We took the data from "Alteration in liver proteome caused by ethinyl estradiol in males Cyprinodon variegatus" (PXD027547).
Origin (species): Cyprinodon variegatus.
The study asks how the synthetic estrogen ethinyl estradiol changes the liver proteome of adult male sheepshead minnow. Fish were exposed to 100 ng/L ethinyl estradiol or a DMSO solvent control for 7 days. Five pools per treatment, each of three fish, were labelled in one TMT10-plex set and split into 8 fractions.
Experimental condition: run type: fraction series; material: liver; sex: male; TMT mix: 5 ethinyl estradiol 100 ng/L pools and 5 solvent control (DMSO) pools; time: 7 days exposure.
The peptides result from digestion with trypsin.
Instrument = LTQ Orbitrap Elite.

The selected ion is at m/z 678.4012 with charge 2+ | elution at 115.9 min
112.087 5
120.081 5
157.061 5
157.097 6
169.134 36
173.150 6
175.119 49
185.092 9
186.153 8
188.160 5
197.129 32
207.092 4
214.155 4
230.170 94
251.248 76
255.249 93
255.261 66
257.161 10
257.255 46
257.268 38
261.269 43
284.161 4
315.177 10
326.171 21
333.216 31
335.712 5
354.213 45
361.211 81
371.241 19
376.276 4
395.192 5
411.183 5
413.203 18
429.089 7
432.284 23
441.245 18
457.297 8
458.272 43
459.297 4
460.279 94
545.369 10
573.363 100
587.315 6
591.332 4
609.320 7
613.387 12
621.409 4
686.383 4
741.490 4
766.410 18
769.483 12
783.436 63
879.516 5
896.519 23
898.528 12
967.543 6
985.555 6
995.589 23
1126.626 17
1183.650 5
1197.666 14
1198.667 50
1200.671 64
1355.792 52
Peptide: (tmt)-MVIPVESPVR
Certainty: almost certain, 99%
Monoisotopic mass: 1354.7845 Da
Precursor mass error: +2.4 ppm
Matched intensity: 61%
Cleavages seen: 8 of 9
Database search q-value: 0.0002
Neutral mass: 1354.788 Da
Assigned peaks:
  573.363 b_3
  230.170 whole tag
  460.279 b_2
  361.211 b_1
  783.436 y_7
  1355.792 parent
  175.119 y_1
  354.213 y_3-NH3
  458.272 y_4
  169.134 int PV-CO
  197.129 int PV
  333.216 a_1
  896.519 y_8
  995.589 y_9
  432.284 a_2
  326.171 int PVE
  371.241 y_3
  766.410 y_7-NH3
  413.203 int PVES
  441.245 y_4-NH3
  898.528 b_6
  769.483 b_5
  257.161 y_2-NH3
  545.369 a_3
  185.092 int SP
  609.320 int PVESPV
  587.315 y_5
  967.543 b_7-H2O
  985.555 b_7
  157.097 int SP-CO
  112.087 R-NH3 immonium
  686.383 y_6
  741.490 a_5
  284.161 int SPV